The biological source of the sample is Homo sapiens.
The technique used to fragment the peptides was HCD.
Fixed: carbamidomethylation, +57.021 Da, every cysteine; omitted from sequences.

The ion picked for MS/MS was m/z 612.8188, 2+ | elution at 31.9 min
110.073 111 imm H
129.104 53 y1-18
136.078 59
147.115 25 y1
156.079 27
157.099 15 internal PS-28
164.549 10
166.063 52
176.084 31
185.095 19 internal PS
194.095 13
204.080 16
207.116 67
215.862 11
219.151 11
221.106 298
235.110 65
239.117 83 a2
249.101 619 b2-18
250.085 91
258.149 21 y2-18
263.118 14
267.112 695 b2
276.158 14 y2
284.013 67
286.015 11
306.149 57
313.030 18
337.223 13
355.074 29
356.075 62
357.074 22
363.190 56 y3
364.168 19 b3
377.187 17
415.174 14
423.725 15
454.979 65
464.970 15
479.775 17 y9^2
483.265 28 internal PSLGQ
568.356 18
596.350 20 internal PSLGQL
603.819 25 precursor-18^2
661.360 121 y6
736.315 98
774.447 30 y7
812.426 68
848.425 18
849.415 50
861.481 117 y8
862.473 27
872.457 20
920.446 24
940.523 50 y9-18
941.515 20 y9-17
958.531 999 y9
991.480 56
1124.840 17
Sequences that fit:
#1 EHPSLGQLSEK - 99%
Modifications: none; Formula: C52H85N15O19; Bond coverage: 7 of 10; Protein: Integrin beta-8 (ITGB8, P26012); Protein positions: 321-331; Precursor neutral mass: 1223.623 Da; Residues whose order the peaks leave open: E1-H2, G6-L8